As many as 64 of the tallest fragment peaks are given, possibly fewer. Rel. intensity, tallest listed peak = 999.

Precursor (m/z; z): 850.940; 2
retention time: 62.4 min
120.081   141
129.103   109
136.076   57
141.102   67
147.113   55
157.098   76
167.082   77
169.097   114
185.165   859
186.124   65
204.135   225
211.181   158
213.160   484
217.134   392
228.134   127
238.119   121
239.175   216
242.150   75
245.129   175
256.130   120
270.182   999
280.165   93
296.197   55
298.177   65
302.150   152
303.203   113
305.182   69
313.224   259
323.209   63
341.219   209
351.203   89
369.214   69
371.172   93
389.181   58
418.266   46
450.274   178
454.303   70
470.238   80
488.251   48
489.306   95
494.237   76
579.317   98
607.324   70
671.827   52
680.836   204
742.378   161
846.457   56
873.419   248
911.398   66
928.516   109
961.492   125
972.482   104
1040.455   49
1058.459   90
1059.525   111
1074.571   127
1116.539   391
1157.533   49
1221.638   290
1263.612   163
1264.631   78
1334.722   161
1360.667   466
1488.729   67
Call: LVGAPFGSVMYEFVGK (prob. 99%)
Chemical formula: C81H121N17O21S
Matched intensity: 71%
Bonds covered: 14 of 15
Protein's organism: Homo sapiens
Stretches of unproven order: L1-V2
What each peak is:
120.081   141 [imm(F)]
129.103   109 [y1-18]
136.076   57 [imm(Y)]
141.102   67 [int. AP-28]
147.113   55 [y1]
157.098   76 [int. VG]
167.082   77 [none]
169.097   114 [int. AP]
185.165   859 [a2]
186.124   65 [y2-18]
204.135   225 [y2]
211.181   158 [none]
213.160   484 [b2]
217.134   392 [int. PF-28]
228.134   127 [int. VGA]
238.119   121 [none]
239.175   216 [none]
242.150   75 [none]
245.129   175 [int. PF]
256.130   120 [none]
270.182   999 [b3]
280.165   93 [none]
296.197   55 [none]
298.177   65 [none]
302.150   152 [int. PFG]
303.203   113 [y3]
305.182   69 [none]
313.224   259 [a4]
323.209   63 [b4-18]
341.219   209 [b4]
351.203   89 [none]
369.214   69 [none]
371.172   93 [none]
389.181   58 [int. PFGS]
418.266   46 [none]
450.274   178 [y4]
454.303   70 [none]
470.238   80 [none]
488.251   48 [int. PFGSV]
489.306   95 [none]
494.237   76 [none]
579.317   98 [y5]
607.324   70 [none]
671.827   52 [y12-18(2+)]
680.836   204 [y12(2+)]
742.378   161 [y6]
846.457   56 [none]
873.419   248 [y7]
911.398   66 [none]
928.516   109 [none]
961.492   125 [none]
972.482   104 [y8]
1040.455   49 [none]
1058.459   90 [none]
1059.525   111 [y9]
1074.571   127 [none]
1116.539   391 [y10]
1157.533   49 [none]
1221.638   290 [none]
1263.612   163 [y11]
1264.631   78 [none]
1334.722   161 [none]
1360.667   466 [y12]
1488.729   67 [y14]

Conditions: The biological source of the sample is Homo sapiens. Fragmentation used: HCD.